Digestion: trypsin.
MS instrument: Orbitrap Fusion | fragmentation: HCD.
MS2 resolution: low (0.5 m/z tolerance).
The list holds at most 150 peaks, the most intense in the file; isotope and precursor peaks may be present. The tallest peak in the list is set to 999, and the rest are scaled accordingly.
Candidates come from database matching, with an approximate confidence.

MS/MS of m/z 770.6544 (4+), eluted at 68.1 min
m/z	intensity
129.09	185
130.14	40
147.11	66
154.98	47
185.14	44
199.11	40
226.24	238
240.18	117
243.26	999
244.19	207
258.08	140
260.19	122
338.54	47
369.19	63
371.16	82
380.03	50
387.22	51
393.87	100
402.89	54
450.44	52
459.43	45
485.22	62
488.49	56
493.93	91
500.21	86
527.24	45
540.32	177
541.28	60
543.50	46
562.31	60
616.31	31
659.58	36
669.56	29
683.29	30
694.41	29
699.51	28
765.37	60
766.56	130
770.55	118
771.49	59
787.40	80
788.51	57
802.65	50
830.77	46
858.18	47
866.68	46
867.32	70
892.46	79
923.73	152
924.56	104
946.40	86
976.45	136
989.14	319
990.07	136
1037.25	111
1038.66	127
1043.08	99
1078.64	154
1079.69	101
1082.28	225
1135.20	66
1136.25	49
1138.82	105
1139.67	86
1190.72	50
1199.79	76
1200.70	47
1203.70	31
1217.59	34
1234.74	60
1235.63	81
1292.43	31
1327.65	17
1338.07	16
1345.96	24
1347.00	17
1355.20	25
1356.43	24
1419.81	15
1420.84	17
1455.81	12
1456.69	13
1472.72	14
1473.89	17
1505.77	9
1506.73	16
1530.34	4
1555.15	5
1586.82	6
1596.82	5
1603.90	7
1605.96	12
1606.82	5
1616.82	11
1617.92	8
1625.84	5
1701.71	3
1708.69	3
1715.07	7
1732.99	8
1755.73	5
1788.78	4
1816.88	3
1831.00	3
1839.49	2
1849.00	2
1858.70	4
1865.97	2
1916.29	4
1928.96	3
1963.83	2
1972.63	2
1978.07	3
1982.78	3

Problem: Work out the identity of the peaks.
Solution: 129.09 [y1-H2O]; 147.11 [y1]; 243.26 [y2-NH3]; 260.19 [y2]; 393.87 [b8-H2O²⁺]; 402.89 [b8²⁺]; 459.43 [b9²⁺]; 493.93 [b10-H2O²⁺]; 562.31 [b6-NH3]; 616.31 [y5]; 699.51 [y6-H2O]; 766.56 [prec-H2O⁴⁺]; 787.40 [b8-NH3]; 802.65 [y13²⁺]; 866.68 [y14²⁺]; 923.73 [y15²⁺ or b17-H2O²⁺]; 976.45 [a10]; 989.14 [y16²⁺]; 1038.66 [y17²⁺]; 1082.28 [y18²⁺]; 1138.82 [y19²⁺]; 1199.79 [y10-NH3]; 1200.70 [y10-NH3 iso1]; 1217.59 [b12-NH3]; 1234.74 [b12]

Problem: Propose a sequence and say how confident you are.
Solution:
- QAKPGPPQLSVMNQMQQEKELTENILK (confidence 99%)